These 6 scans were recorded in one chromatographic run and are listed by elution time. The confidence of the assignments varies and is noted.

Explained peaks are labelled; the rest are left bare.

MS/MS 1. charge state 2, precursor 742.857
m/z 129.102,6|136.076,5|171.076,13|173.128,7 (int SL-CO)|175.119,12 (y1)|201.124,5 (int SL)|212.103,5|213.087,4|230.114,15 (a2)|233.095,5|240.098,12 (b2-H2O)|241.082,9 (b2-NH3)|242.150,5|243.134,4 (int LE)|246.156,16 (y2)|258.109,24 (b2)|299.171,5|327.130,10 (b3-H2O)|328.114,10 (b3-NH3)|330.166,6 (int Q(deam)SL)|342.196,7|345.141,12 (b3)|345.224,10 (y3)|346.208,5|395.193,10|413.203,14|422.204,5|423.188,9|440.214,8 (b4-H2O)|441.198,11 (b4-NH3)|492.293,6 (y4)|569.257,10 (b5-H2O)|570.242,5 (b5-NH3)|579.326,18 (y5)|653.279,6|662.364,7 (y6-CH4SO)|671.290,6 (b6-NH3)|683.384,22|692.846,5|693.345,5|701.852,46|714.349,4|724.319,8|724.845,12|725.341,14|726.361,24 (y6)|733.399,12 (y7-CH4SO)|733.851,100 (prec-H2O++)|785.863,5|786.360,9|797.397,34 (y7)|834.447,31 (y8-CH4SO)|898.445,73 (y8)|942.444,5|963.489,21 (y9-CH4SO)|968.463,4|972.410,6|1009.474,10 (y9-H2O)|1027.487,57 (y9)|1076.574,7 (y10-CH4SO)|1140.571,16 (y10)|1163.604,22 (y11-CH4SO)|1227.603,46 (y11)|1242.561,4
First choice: QQ(deam)SLETAM(ox)SFVAR (prob. 0.95)
Mods: deamidation on Q2 and oxidation on M8 | Backbone bonds with an ion: 11 of 12

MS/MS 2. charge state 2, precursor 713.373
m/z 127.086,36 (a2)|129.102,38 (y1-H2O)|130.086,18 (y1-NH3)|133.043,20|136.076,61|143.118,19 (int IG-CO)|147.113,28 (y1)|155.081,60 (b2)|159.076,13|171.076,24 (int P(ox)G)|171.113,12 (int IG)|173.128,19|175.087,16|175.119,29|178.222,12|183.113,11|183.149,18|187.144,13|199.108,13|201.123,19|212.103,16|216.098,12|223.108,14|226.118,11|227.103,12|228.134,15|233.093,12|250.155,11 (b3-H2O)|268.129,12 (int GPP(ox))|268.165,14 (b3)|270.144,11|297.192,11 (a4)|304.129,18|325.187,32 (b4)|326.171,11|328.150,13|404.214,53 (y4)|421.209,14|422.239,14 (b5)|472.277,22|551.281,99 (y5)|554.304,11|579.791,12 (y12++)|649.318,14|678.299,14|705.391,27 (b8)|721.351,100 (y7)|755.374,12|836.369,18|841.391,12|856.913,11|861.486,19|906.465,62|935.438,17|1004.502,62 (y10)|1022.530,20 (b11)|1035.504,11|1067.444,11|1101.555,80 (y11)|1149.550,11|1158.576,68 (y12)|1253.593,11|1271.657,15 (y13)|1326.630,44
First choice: GPIGPP(ox)GIP(ox)GFP(ox)GSK (prob. 0.70)

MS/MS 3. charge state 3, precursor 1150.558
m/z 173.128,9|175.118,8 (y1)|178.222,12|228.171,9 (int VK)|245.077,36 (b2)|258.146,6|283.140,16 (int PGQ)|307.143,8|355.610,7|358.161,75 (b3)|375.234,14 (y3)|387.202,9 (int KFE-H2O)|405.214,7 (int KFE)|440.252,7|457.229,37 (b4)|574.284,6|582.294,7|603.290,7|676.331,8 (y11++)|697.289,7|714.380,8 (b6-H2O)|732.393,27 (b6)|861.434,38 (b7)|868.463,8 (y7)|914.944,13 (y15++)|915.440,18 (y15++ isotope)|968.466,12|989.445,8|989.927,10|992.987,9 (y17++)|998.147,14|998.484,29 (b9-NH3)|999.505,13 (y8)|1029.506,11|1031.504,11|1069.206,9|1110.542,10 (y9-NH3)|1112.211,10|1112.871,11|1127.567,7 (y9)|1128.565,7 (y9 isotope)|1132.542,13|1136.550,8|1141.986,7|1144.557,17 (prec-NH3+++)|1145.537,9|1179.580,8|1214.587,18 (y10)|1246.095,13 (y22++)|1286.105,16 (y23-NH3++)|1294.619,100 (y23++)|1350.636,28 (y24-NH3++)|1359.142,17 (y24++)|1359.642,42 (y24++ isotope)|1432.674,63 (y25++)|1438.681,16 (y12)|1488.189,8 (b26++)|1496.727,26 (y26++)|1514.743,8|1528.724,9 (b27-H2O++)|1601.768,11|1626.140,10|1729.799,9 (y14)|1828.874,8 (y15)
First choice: DELVKFEPGQSYAGVVQYSHSQMQEHVSLR via the M+1 peak (prob. 0.99)
Mods: none | Backbone bonds with an ion: 19 of 29

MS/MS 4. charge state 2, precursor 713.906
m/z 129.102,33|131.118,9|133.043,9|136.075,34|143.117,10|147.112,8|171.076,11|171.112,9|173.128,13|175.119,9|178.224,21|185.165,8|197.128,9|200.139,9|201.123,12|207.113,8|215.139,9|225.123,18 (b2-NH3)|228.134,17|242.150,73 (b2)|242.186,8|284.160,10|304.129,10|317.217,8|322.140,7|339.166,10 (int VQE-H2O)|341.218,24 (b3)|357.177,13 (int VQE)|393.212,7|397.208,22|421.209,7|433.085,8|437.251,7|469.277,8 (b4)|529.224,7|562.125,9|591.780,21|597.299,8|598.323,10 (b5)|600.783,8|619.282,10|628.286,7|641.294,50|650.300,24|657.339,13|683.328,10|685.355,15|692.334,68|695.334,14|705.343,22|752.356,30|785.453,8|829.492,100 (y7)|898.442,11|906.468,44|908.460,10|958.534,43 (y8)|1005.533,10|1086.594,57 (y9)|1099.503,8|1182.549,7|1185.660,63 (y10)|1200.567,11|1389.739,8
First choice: IQVQEPFTRPVL (prob. 0.80)

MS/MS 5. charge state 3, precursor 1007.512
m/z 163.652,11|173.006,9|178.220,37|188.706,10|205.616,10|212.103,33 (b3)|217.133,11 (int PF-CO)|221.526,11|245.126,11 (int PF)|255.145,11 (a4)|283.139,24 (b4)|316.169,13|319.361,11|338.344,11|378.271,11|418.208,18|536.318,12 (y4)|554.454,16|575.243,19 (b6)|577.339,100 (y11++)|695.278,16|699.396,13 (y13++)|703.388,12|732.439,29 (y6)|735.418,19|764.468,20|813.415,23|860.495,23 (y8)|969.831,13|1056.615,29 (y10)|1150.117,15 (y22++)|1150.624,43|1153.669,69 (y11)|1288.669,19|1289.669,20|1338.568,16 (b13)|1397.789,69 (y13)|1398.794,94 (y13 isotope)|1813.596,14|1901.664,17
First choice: GGPAYEM(ox)PAFTAELTAPFPPVGAPVKFNK (prob. 0.85)
Mods: oxidation on M7 | Backbone bonds with an ion: 11 of 28 | Peptide ends: one end was not made by the enzyme

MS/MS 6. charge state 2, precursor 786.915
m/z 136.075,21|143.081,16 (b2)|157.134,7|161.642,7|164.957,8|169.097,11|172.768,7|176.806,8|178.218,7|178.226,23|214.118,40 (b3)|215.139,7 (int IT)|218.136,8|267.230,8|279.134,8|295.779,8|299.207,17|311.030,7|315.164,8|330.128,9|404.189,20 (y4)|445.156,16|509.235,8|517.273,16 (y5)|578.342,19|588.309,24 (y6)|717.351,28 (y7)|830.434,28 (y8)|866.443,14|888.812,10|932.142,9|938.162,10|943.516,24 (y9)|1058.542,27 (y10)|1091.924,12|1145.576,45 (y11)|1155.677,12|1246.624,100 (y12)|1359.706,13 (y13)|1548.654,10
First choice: AAAITSDILEALGRDG (prob. 0.99)
Mods: none | Backbone bonds with an ion: 11 of 15 | Peptide ends: one end was not made by the enzyme

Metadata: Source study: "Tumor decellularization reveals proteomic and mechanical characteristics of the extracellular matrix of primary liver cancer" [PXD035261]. Sample organism: Homo sapiens. The study characterizes the extracellular matrix of primary liver cancers (hepatocellular carcinoma and cholangiocarcinoma) by decellularizing tumor and adjacent liver tissue and profiling the matrix proteome, alongside mechanical testing. Tumor and adjacent non-tumor matrix scaffolds from patients were analyzed by label-free proteomics, some with repeat injections. enzyme=trypsin. The measurements used Orbitrap Fusion Lumos as the mass spectrometer and HCD for fragmentation.